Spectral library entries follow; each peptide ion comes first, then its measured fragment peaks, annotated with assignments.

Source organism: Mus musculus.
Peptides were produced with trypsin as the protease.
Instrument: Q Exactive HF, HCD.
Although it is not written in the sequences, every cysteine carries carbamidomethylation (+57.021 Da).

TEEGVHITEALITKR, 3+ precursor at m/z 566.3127
101.071	11	?
102.055	9	imm E
103.022	6	?
104.053	6	?
110.071	34	imm H
115.021	15	?
119.049	8	?
120.081	38	?
129.102	100	?
130.066	12	?
130.086	17	?
131.081	7	?
133.086	30	?
134.993	7	?
136.075	76	?
140.071	12	?
142.032	23	?
147.112	23	?
149.070	8	?
159.076	14	?
159.091	23	?
160.042	75	?
162.038	12	?
168.065	6	?
171.149	41	?
175.119	39	y1
176.019	100	?
176.035	6	?
177.113	13	?
178.015	51	?
178.053	61	?
183.149	15	?
185.092	13	?
185.164	20	?
187.071	9	?
187.106	18	?
192.014	6	?
194.030	11	?
199.144	11	?
201.123	8	?
203.020	12	?
203.102	68	a2
210.025	52	?
211.144	6	?
212.020	7	?
212.041	67	?
213.087	7	b2-H2O
213.160	13	?
214.036	28	?
215.139	7	?
217.137	11	?
223.108	11	?
223.155	7	?
226.155	13	?
231.097	46	b2
233.164	25	?
237.171	12	?
245.030	6	?
249.159	7	?
251.102	7	?
251.150	7	?
258.108	9	?
261.160	15	?
262.056	89	?
264.052	49	?
272.164	7	?
303.177	7	?
303.212	6	y2
317.219	9	?
339.201	7	?
355.062	9	?
404.263	19	y3
405.192	7	?
423.200	8	?
517.345	22	y4
587.294	16	?
591.354	7	y10++
616.382	9	?
619.298	9	?
630.428	11	y5
684.365	12	?
701.465	10	y6
724.911	7	y13-H2O++
725.415	8	y13-H2O++ iso1
733.919	12	y13++
759.399	6	?
767.372	6	?
771.394	14	?
803.409	7	?
812.441	20	?
830.515	8	y7
869.499	7	?
870.487	20	?
871.463	7	?
872.501	8	?
931.555	37	y8
955.609	7	?
983.595	8	?
1044.628	16	?
1067.489	7	b10
Confidence: 0.99

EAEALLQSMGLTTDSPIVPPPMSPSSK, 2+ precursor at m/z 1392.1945
103.021	1	?
118.998	2	?
129.101	1	y1-H2O
134.993	2	?
176.019	2	?
178.052	7	?
194.030	1	?
195.013	1	?
201.086	2	b2
203.019	3	?
210.024	10	?
212.040	2	?
241.995	1	?
272.123	1	int AEA
284.160	1	?
314.170	2	int EAL
330.128	1	b3
341.218	1	?
383.152	3	b4-H2O
385.208	1	int AEAL
401.165	2	b4
418.227	7	y4
420.224	1	?
469.228	1	?
486.255	2	a5
496.236	3	b5-H2O
498.288	1	?
505.258	4	y5
510.236	2	int PPPMS
514.246	5	b5
601.243	1	?
609.317	3	b6-H2O
627.332	4	b6
684.319	1	?
702.334	2	?
714.319	2	?
733.350	5	y7
755.386	2	b7
777.379	2	?
799.352	3	?
824.409	2	b8-H2O
830.402	10	y8
842.416	2	b8
909.446	4	y9-H2O
927.455	100	y9
973.463	1	b9
1012.470	2	b10-H2O
1015.485	1	?
1026.527	3	y10
1030.485	2	b10
1143.563	1	b11
1226.595	1	b12-H2O
1236.642	3	y12
1323.690	2	y13
1539.767	1	y15
1640.782	1	?
Confidence: 0.99